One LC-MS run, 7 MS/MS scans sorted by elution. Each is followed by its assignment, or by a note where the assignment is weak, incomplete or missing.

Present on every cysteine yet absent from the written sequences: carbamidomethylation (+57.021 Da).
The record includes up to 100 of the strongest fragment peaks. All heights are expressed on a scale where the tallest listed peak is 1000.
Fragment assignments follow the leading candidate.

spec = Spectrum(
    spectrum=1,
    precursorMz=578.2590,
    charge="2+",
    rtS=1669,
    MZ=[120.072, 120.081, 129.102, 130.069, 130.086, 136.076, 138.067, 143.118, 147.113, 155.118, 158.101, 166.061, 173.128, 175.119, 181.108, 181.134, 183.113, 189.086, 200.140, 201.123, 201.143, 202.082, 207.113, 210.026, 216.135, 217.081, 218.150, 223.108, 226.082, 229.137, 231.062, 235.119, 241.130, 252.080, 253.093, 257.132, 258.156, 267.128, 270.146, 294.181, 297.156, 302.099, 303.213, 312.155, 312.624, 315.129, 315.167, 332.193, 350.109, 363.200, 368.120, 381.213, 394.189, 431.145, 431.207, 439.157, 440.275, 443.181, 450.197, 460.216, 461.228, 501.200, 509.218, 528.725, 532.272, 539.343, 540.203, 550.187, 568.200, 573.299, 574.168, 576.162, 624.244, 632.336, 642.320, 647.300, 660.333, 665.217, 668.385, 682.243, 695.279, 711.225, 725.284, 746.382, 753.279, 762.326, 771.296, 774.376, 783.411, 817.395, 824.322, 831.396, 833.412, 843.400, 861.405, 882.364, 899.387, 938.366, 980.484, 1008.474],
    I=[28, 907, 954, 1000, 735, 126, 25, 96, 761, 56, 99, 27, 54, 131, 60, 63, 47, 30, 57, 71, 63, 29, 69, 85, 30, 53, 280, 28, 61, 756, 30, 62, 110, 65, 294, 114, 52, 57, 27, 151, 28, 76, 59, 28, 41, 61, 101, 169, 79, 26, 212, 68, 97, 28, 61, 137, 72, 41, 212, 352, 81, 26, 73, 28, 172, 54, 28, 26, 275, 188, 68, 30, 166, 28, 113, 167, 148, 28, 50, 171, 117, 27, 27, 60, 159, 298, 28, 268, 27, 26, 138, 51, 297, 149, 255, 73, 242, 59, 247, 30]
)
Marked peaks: 175.119 y1 | 532.272 y4 | 647.300 y5 | 509.218 b3 | 624.244 b4 | 312.624 b4^2 | 136.076 imm. Y
Match: (ac)-M(ox)YRDDLER (75%)

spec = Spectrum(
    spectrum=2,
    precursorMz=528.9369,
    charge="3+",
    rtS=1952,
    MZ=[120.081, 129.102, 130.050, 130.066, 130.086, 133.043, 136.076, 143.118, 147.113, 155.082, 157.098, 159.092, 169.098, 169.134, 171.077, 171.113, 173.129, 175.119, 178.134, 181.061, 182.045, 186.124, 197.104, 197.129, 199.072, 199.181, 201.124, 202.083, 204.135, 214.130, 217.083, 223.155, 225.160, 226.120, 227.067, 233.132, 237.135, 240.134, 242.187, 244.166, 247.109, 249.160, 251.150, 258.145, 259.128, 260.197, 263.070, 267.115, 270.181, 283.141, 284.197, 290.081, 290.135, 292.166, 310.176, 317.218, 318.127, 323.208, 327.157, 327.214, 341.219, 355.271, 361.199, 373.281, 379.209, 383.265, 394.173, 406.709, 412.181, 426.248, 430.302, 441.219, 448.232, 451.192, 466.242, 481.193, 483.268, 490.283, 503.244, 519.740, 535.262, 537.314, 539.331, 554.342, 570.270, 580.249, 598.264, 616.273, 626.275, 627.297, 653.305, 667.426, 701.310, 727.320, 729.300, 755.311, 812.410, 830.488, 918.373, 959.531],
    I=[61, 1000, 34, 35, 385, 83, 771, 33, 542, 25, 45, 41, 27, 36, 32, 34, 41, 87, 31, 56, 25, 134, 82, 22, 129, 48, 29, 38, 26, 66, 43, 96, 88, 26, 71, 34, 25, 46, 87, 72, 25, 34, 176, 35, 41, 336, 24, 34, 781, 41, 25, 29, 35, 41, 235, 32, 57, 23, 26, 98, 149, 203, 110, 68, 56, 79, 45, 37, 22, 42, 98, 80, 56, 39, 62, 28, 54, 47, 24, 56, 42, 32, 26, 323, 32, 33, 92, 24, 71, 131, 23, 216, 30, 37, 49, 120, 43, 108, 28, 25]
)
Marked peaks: 147.113 y1 | 244.166 y2 | 341.219 y3 | 171.113 y3^2 | 554.342 y5 | 667.426 y6 | 830.488 y7 | 959.531 y8 | 251.150 b2 | 379.209 b3 | 466.242 b4 | 626.275 b5 | 755.311 b6 | 918.373 b7 | 129.102 y1-H2O | 130.086 y1-NH3 | 323.208 y3-H2O | 537.314 y5-NH3 | 361.199 b3-H2O | 448.232 b4-H2O | 223.155 a2 | 727.320 a6 | 327.214 internal LGR | 133.043 imm. C(cam) | 136.076 imm. Y
Match: HLQSCEYLGRPPK (99%)

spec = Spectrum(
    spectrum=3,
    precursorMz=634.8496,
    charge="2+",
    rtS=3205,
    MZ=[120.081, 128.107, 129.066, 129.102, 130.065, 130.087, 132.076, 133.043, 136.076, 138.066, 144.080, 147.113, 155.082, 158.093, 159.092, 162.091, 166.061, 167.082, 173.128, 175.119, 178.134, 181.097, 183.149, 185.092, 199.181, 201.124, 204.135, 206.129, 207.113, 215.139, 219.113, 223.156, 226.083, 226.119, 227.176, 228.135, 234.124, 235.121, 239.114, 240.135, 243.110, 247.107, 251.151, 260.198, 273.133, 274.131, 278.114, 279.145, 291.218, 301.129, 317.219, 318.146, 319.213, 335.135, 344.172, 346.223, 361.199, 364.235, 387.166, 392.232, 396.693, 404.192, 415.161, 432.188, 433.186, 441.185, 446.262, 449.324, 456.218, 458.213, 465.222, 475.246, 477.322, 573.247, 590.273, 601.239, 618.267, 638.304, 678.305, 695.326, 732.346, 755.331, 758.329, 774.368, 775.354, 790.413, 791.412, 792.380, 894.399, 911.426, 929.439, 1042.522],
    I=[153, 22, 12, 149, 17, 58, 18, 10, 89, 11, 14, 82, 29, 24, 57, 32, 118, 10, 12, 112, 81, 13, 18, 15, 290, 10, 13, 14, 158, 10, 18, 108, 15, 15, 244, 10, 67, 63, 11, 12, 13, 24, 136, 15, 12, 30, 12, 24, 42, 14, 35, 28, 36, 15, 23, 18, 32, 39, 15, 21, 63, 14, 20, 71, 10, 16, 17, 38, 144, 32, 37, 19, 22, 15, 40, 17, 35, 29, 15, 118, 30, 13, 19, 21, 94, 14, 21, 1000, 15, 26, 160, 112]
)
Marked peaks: 175.119 y1 | 361.199 y2 | 475.246 y3 | 638.304 y4 | 695.326 y5 | 792.380 y6 | 396.693 y6^2 | 929.439 y7 | 465.222 y7^2 | 1042.522 y8 | 227.176 b2 | 477.322 b4 | 158.093 y1-NH3 | 344.172 y2-NH3 | 458.213 y3-NH3 | 678.305 y5-NH3 | 775.354 y6-NH3 | 199.181 a2 | 449.324 a4 | 155.082 internal PG | 223.156 internal IH-CO | 235.121 internal HP | 251.151 internal IH | 273.133 internal NW-CO | 278.114 internal YN | 301.129 internal NW | 318.146 internal PGY | 335.135 internal GYN | 364.235 internal IIH | 432.188 internal PGYN | 618.267 internal PGYNW | 136.076 imm. Y | 159.092 imm. W
Match: IIIHPGYNWR (99%)

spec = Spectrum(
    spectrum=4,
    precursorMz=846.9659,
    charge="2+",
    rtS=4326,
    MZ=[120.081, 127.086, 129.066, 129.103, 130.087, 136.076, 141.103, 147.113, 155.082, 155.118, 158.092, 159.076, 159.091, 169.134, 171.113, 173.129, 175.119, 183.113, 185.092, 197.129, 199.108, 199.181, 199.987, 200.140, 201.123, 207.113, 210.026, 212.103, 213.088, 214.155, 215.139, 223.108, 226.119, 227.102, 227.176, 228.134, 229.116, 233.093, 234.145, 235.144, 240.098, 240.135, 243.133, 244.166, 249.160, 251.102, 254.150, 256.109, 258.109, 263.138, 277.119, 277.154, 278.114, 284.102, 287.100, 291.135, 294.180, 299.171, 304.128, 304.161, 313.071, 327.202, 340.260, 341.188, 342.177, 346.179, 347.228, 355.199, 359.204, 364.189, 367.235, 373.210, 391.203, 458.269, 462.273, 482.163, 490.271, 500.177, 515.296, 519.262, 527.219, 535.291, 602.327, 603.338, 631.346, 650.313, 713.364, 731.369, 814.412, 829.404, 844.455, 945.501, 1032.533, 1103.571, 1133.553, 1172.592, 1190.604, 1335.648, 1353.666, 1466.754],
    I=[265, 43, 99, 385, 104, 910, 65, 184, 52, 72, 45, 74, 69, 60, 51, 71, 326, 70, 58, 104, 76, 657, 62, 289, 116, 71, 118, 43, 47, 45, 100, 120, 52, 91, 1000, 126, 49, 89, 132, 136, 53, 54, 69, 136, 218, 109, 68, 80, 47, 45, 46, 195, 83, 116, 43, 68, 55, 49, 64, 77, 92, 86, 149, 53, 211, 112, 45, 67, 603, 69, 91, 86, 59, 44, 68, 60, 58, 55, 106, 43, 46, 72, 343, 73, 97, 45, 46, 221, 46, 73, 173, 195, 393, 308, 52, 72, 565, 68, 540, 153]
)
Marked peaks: 175.119 y1 | 359.204 y3 | 458.269 y4 | 515.296 y5 | 602.327 y6 | 731.369 y7 | 844.455 y8 | 945.501 y9 | 1032.533 y10 | 1103.571 y11 | 1190.604 y12 | 1353.666 y13 | 1466.754 y14 | 227.176 b2 | 340.260 b3 | 158.092 y1-NH3 | 342.177 y3-NH3 | 713.364 y7-H2O | 1172.592 y12-H2O | 1335.648 y13-H2O | 199.181 a2 | 159.076 internal SA | 169.134 internal VP-CO | 185.092 internal PS | 197.129 internal VP | 215.139 internal TL | 223.108 internal YS-CO | 233.093 internal YS-H2O | 243.133 internal LE | 249.160 internal IY-CO | 251.102 internal YS | 254.150 internal GVP | 277.154 internal IY | 346.179 internal IYS-H2O | 364.189 internal IYS | 373.210 internal ASTL | 136.076 imm. Y
Match: LLIYSASTLESGVPSR (99%)

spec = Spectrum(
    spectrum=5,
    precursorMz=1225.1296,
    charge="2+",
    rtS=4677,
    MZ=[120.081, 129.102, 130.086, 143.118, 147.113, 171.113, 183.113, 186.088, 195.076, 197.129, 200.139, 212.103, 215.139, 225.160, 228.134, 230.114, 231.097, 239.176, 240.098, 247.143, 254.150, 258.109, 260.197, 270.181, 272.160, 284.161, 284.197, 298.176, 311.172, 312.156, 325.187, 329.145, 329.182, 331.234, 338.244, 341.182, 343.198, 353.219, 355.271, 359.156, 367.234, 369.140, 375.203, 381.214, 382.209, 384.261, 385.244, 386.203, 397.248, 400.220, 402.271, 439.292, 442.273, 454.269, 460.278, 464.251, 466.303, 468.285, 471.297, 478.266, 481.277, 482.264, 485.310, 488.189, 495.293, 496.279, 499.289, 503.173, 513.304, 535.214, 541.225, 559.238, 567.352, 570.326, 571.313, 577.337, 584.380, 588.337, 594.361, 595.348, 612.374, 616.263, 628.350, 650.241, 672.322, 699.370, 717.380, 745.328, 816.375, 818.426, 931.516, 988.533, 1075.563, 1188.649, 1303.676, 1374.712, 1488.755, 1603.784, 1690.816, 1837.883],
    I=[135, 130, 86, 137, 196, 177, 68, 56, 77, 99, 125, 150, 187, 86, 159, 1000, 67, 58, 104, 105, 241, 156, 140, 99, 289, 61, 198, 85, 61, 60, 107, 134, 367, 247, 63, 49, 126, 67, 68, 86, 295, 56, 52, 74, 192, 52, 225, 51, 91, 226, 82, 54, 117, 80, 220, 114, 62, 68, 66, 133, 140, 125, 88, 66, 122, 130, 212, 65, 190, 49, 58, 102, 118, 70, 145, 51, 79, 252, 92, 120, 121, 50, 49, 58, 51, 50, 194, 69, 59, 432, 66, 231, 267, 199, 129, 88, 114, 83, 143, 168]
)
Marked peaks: 147.113 y1 | 260.197 y2 | 331.234 y3 | 460.278 y4 | 588.337 y5 | 717.380 y6 | 818.426 y7 | 931.516 y8 | 988.533 y9 | 1075.563 y10 | 1188.649 y11 | 1303.676 y12 | 1488.755 y14 | 1603.784 y15 | 1690.816 y16 | 1837.883 y17 | 171.113 b2 | 284.197 b3 | 385.244 b4 | 513.304 b5 | 612.374 b6 | 129.102 y1-H2O | 130.086 y1-NH3 | 570.326 y5-H2O | 571.313 y5-NH3 | 699.370 y6-H2O | 367.234 b4-H2O | 495.293 b5-H2O | 496.279 b5-NH3 | 594.361 b6-H2O | 595.348 b6-NH3 | 143.118 a2 | 485.310 a5 | 584.380 a6 | 186.088 internal NA | 197.129 internal IT-H2O | 200.139 internal QV-CO | 212.103 internal TQ-H2O | 215.139 internal IT | 228.134 internal QV | 230.114 internal TQ | 231.097 internal TE | 240.098 internal EQ-H2O | 247.143 internal VF | 254.150 internal GIT-H2O | 258.109 internal EQ | 272.160 internal GIT | 311.172 internal TQV-H2O | 325.187 internal ITQ-H2O | 329.145 internal QEA | 329.182 internal TQV | 343.198 internal ITQ | 359.156 internal TEQ | 375.203 internal QVF | 400.220 internal GITQ | 120.081 imm. F
Match: LGITQVFSDNADLSGITEQEALK (99%)

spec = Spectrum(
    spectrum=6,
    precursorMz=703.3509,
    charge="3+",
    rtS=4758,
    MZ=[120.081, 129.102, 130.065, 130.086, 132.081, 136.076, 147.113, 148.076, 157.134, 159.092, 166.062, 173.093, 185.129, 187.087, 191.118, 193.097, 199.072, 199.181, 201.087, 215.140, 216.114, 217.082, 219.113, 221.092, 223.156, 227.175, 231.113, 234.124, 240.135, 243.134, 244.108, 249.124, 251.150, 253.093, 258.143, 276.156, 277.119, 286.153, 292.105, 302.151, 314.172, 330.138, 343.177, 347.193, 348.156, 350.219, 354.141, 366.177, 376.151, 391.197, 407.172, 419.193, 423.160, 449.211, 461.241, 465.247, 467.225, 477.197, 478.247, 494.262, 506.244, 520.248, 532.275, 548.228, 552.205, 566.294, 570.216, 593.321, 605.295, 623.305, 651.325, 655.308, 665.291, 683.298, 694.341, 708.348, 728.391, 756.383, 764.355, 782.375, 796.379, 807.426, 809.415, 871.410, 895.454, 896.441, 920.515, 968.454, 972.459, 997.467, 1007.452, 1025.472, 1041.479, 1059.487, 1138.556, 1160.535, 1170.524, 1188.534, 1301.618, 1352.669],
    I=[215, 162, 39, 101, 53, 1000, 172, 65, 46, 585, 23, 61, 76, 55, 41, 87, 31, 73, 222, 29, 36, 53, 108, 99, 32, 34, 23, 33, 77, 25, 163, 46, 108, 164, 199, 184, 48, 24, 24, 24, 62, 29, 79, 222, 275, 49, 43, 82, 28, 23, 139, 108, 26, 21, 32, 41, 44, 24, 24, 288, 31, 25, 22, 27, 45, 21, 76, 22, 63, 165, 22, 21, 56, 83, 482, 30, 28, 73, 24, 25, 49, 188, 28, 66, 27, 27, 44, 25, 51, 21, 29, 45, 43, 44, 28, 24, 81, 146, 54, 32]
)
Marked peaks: 147.113 y1 | 276.156 y2 | 347.193 y3 | 494.262 y4 | 623.305 y5 | 694.341 y6 | 807.426 y7 | 920.515 y8 | 1352.669 y12 | 221.092 b2 | 407.172 b3 | 506.244 b4 | 756.383 b6 | 871.410 b7 | 972.459 b8 | 1059.487 b9 | 1188.534 b10 | 1301.618 b11 | 129.102 y1-H2O | 130.086 y1-NH3 | 258.143 y2-H2O | 605.295 y5-H2O | 1041.479 b9-H2O | 1170.524 b10-H2O | 193.097 a2 | 478.247 a4 | 728.391 a6 | 1160.535 a10 | 157.134 internal IA-CO | 173.093 internal AE-CO | 185.129 internal IA | 191.118 internal FA-CO | 199.072 internal DT-H2O | 199.181 internal LI-CO | 201.087 internal AE | 215.140 internal EL-CO | 216.114 internal GW-CO | 217.082 internal DT | 219.113 internal FA | 223.156 internal LH-CO | 227.175 internal LI | 243.134 internal EL | 244.108 internal GW | 249.124 internal EF-CO | 251.150 internal LH | 253.093 internal HD | 277.119 internal EF | 286.153 internal WV | 314.172 internal IAE | 343.177 internal GWV | 348.156 internal AEF | 350.219 internal VLH | 354.141 internal HDT | 366.177 internal LHD | 419.193 internal AEFA | 461.241 internal IAEF | 465.247 internal VLHD | 467.225 internal LHDT | 477.197 internal EFAE | 120.081 imm. F | 136.076 imm. Y | 159.092 imm. W
Match: YGWVLHDTSELIAEFAEK (99%)

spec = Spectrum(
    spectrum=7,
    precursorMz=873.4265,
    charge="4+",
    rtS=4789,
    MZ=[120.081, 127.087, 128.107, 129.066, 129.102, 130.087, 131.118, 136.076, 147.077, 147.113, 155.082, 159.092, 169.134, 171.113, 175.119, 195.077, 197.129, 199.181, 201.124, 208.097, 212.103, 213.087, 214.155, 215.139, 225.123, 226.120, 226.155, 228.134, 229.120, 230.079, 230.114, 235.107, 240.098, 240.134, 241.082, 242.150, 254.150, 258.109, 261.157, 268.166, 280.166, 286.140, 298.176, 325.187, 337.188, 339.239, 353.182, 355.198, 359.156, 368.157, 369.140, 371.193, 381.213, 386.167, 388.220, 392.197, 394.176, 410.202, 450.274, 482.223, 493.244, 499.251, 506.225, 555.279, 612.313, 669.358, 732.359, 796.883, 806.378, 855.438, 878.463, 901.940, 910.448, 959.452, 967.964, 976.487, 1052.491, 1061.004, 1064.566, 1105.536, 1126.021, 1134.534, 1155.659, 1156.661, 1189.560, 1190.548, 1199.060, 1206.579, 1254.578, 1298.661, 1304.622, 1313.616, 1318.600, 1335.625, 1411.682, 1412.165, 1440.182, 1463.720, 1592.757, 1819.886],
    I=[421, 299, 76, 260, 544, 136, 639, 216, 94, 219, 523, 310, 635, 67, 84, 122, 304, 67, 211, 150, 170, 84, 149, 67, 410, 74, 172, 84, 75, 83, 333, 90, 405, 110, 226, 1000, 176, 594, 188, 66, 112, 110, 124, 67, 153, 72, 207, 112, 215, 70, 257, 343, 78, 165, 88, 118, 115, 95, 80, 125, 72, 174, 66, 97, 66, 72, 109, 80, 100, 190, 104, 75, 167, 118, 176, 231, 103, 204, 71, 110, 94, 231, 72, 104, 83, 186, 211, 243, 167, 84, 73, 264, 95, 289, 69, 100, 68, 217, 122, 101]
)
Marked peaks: 147.113 y1 | 261.157 y2 | 392.197 y3 | 806.378 y6 | 976.487 y8 | 1105.536 y9 | 1206.579 y10 | 1335.625 y11 | 1463.720 y12 | 732.359 y12^2 | 1592.757 y13 | 796.883 y13^2 | 1819.886 y15 | 910.448 y15^2 | 967.964 y16^2 | 1061.004 y17^2 | 1134.534 y18^2 | 1199.060 y19^2 | 1313.616 y21^2 | 1411.682 y23^2 | 1440.182 y24^2 | 242.150 b2 | 371.193 b3 | 499.251 b4 | 669.358 b6 | 129.102 y1-H2O | 130.087 y1-NH3 | 959.452 y8-NH3 | 1189.560 y10-NH3 | 1318.600 y11-NH3 | 901.940 y15-NH3^2 | 1052.491 y17-NH3^2 | 1126.021 y18-NH3^2 | 1190.548 y19-NH3^2 | 1254.578 y20-NH3^2 | 225.123 b2-NH3 | 353.182 b3-H2O | 482.223 b4-NH3 | 214.155 a2 | 127.087 internal GP-CO | 155.082 internal GP | 169.134 internal PV-CO | 171.113 internal LG | 197.129 internal PV | 201.124 internal VT | 212.103 internal TQ-H2O | 228.134 internal NL | 230.079 internal DN | 230.114 internal TQ | 240.098 internal QE-H2O | 254.150 internal GPV | 258.109 internal QE | 268.166 internal LGP | 280.166 internal PVT-H2O | 298.176 internal PVT | 355.198 internal GPVT | 359.156 internal TQE | 368.157 internal QEQ-H2O | 386.167 internal QEQ | 506.225 internal TQEF | 555.279 internal PVTQE | 120.081 imm. F | 159.092 imm. W
Match: LQEQLGPVTQEFWDNLEKETEGLREEMNK (99%)

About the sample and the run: Digestion: trypsin. Instrument: Q Exactive, HCD.